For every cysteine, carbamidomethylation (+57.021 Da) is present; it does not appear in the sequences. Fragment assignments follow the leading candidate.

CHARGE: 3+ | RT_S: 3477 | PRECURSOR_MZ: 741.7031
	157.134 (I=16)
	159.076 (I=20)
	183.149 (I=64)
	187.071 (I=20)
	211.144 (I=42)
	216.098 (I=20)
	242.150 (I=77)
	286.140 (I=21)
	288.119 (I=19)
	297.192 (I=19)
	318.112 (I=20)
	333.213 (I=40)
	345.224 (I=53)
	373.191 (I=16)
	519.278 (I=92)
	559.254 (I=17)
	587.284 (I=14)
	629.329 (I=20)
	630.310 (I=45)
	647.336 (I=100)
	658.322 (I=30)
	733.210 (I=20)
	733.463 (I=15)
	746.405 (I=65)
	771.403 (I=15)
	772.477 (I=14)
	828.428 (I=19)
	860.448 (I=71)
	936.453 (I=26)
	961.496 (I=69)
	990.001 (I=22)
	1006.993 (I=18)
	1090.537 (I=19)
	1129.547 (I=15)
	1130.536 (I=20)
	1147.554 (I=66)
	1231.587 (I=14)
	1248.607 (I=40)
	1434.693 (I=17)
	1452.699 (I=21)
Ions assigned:
mz,ion
159.076,int. TG
187.071,int. AD
216.098,int. TN
242.150,b3
286.140,int. ADV
288.119,int. TGE
318.112,int. MAD
333.213,y3
373.191,b4
519.278,y5
559.254,b6
629.329,y6-18
630.310,y6-17
647.336,y6
658.322,b7
746.405,y7
771.403,b8
828.428,b9
860.448,y8
961.496,y9
1090.537,y10
1129.547,y11-18
1130.536,y11-17
1147.554,y11
1231.587,y12-17
1248.607,y12
1434.693,y14-18
1452.699,y14
Leading candidate: AGLMADVLGFTGETNVQGESVK (almost certain)
PTMs: none | Molecular formula: C95H155N25O34S | Bonds covered: 15 of 21 | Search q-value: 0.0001 | Source protein: Fructose-1,6-bisphosphatase class 1 (fbp, P74324) | Protein positions: 59-80

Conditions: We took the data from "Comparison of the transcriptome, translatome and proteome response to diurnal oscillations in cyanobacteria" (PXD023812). The sample was taken from Synechocystis sp. PCC 6803 substr. GT-I. Conditions of this sample: strain: PCC 6803 substrain GT-I; material: cells; medium: BG-11; setting: turbidostat photobioreactor, artificial day-night light regime, 7% CO2. Proteins were digested with trypsin. Instrument: Q Exactive HF (fragmentation by HCD).